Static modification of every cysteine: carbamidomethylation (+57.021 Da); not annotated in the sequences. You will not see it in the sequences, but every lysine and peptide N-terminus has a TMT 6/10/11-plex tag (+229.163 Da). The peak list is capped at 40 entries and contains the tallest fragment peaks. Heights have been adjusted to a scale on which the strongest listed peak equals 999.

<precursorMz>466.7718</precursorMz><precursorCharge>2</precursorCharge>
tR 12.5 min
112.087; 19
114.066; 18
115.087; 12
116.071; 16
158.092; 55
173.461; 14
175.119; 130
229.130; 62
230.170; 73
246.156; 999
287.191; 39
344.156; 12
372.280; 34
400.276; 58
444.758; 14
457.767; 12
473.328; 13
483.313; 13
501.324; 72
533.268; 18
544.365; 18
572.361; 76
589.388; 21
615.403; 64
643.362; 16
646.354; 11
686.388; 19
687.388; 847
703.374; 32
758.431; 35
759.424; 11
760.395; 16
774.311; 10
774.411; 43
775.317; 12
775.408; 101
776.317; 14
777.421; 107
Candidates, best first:
- GLTADAR: almost certain
Mods: only the fixed ones
Chemical formula: C36[13C]4H70N11[15N]O13
Calculated mass: 931.5290 Da
Mass error: +0.1 ppm
Cleavages seen: 6 of 6
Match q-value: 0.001
Order not shown by the fragments: none
Labelled peaks:
112.087; 19 imm(R-NH3)
114.066; 18 unassigned
115.087; 12 unassigned
116.071; 16 unassigned
158.092; 55 y1-NH3
173.461; 14 unassigned
175.119; 130 y1
229.130; 62 y2-NH3
230.170; 73 whole tag
246.156; 999 y2
287.191; 39 b1
344.156; 12 y3-NH3
372.280; 34 a2
400.276; 58 b2
444.758; 14 unassigned
457.767; 12 parent-H2O++
473.328; 13 a3
483.313; 13 b3-H2O
501.324; 72 b3
533.268; 18 y5
544.365; 18 a4
572.361; 76 b4
589.388; 21 unassigned
615.403; 64 unassigned
643.362; 16 unassigned
646.354; 11 y6
686.388; 19 unassigned
687.388; 847 b5
703.374; 32 unassigned
758.431; 35 b6
759.424; 11 unassigned
760.395; 16 unassigned
774.311; 10 unassigned
774.411; 43 unassigned
775.317; 12 unassigned
775.408; 101 unassigned
776.317; 14 unassigned
777.421; 107 unassigned

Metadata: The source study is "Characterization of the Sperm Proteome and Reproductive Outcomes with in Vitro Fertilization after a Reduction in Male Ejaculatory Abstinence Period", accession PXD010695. The biological source of the sample is Homo sapiens. The study asks why semen from a short ejaculatory abstinence gives better sperm quality and IVF outcomes. Normal men gave a semen sample after 3–7 days of abstinence and a second one after 1–3 hours, and sperm proteomes and protein lysine modifications were compared between the two abstinence periods. Experimental condition: material: sperm from semen; clinical group: normal. Protein cleavage by trypsin. Fragmentation: HCD; instrument: Orbitrap Fusion.